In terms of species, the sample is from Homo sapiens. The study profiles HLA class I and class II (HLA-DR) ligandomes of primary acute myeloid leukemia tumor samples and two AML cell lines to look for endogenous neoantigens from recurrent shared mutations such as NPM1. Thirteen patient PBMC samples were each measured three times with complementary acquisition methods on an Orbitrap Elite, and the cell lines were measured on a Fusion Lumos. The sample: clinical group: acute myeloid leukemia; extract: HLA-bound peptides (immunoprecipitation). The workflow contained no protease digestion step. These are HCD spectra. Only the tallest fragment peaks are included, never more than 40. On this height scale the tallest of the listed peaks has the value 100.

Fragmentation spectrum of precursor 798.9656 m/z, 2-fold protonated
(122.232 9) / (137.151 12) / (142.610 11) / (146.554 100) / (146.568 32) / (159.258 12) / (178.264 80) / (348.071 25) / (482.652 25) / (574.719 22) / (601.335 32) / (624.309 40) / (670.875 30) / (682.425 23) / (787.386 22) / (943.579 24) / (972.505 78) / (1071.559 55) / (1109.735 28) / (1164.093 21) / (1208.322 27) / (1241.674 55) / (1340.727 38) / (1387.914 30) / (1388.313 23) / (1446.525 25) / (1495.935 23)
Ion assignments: y6 624.309, y7 787.386, y9 972.505, y10 1071.559, y12 1241.674, y13 1340.727, y13^2+ 670.875
Sequences that fit:
  KKVGIVGKYGTRYGA (fairly confident, 90%)
Modifications: none | Chemical formula: C73H121N21O19 | Calculated mass: 1595.9148 Da | Precursor error: +1.2 ppm | Protein: Large ribosomal subunit protein eL43 (RPL37A, P61513) | Location: 6-20 | Taxon: Homo sapiens | Order taken from the database: G4-I5, G7-K8, G10-A15